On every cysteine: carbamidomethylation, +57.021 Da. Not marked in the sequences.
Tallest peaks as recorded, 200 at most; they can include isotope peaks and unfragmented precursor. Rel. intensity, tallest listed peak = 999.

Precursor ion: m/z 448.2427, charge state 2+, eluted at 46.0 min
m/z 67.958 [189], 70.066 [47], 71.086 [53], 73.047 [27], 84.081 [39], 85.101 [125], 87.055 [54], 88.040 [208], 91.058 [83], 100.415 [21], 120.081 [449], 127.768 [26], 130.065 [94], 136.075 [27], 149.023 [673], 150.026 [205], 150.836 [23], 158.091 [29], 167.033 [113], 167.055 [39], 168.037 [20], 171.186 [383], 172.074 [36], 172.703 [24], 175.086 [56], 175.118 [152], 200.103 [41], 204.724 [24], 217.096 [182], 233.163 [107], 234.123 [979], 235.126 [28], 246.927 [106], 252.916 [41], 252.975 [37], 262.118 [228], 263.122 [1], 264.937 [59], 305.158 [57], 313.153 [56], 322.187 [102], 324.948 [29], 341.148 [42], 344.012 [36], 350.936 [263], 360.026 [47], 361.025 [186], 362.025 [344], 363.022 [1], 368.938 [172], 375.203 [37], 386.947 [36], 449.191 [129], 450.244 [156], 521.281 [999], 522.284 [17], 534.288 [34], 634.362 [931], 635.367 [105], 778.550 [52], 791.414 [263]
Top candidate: NFIAQFR, probability 95%
Modifications: none
Share of listed intensity explained: 48%
Bonds covered: 5 of 6
Order taken from the database: N1-F2
Ions assigned: a1 at 87.055, Imm-F at 120.081, y1-NH3 at 158.091, y1 at 175.118, int AQ at 200.103, a2 at 234.123, a2 iso1 at 235.126, b2 at 262.118, b2 iso1 at 263.122, y2-NH3 at 305.158, y2 at 322.187, b3 at 375.203, y3 at 450.244, y4 at 521.281, y4 iso1 at 522.284, y5 at 634.362, y5 iso1 at 635.367

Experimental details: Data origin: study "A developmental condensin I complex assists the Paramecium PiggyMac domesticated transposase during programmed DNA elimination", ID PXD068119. Origin (species): Paramecium tetraurelia. The proteins were cleaved with trypsin. The data come from timsTOF Pro 2.